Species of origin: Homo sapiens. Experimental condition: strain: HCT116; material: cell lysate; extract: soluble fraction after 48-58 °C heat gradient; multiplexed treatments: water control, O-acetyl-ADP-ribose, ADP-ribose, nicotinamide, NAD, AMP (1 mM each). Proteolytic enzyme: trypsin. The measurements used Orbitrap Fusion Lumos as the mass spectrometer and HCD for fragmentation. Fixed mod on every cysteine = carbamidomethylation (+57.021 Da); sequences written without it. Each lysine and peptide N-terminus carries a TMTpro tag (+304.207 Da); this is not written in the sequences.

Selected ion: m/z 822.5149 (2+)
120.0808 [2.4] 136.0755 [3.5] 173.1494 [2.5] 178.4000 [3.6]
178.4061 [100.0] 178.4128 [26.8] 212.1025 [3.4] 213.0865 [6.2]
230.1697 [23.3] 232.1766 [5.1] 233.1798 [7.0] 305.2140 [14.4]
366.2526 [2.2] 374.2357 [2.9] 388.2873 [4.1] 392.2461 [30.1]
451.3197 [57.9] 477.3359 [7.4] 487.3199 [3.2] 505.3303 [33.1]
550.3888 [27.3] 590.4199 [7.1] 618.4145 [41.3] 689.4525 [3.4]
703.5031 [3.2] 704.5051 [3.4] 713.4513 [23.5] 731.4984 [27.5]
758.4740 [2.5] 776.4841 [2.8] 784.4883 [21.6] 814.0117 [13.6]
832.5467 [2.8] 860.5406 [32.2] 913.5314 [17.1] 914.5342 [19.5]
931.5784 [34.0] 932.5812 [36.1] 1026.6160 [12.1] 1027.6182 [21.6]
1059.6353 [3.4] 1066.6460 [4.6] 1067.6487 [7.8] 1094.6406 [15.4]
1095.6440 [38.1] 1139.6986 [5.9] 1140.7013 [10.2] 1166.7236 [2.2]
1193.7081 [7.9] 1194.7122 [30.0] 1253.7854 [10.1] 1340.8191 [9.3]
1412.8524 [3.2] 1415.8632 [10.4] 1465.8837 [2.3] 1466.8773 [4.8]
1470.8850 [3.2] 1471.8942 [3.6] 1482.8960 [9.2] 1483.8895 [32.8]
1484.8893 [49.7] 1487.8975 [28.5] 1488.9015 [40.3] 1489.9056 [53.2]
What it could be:
- SLLLEAYVK (confidence 99%)
Molecular formula: C65[13C]14H132N12[15N]4O20
Error: -0.1 ppm
Intensity explained: 45%
Backbone bonds with an ion: 8 of 8
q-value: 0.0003
Protein match: CCR4-NOT transcription complex subunit 1 (CNOT1, A5YKK6)
Position in protein: 1219-1227
Labelled peaks:
120.0808 [2.4][?] 136.0755 [3.5][immonium Y] 173.1494 [2.5][?] 178.4000 [3.6][?]
178.4061 [100.0][?] 178.4128 [26.8][?] 212.1025 [3.4][?] 213.0865 [6.2][?]
230.1697 [23.3][?] 232.1766 [5.1][?] 233.1798 [7.0][?] 305.2140 [14.4][whole tag]
366.2526 [2.2][?] 374.2357 [2.9][?] 388.2873 [4.1][?] 392.2461 [30.1][b1]
451.3197 [57.9][y1] 477.3359 [7.4][a2] 487.3199 [3.2][b2-H2O] 505.3303 [33.1][b2]
550.3888 [27.3][y2] 590.4199 [7.1][a3] 618.4145 [41.3][b3] 689.4525 [3.4][?]
703.5031 [3.2][a4] 704.5051 [3.4][?] 713.4513 [23.5][y3] 731.4984 [27.5][b4]
758.4740 [2.5][?] 776.4841 [2.8][?] 784.4883 [21.6][y4] 814.0117 [13.6][?]
832.5467 [2.8][a5] 860.5406 [32.2][b5] 913.5314 [17.1][y5] 914.5342 [19.5][y5 M+1]
931.5784 [34.0][b6] 932.5812 [36.1][b6 M+1] 1026.6160 [12.1][y6] 1027.6182 [21.6][?]
1059.6353 [3.4][?] 1066.6460 [4.6][a7] 1067.6487 [7.8][?] 1094.6406 [15.4][b7]
1095.6440 [38.1][?] 1139.6986 [5.9][y7] 1140.7013 [10.2][?] 1166.7236 [2.2][?]
1193.7081 [7.9][b8] 1194.7122 [30.0][?] 1253.7854 [10.1][?] 1340.8191 [9.3][?]
1412.8524 [3.2][?] 1415.8632 [10.4][?] 1465.8837 [2.3][?] 1466.8773 [4.8][?]
1470.8850 [3.2][?] 1471.8942 [3.6][?] 1482.8960 [9.2][?] 1483.8895 [32.8][?]
1484.8893 [49.7][?] 1487.8975 [28.5][?] 1488.9015 [40.3][?] 1489.9056 [53.2][?]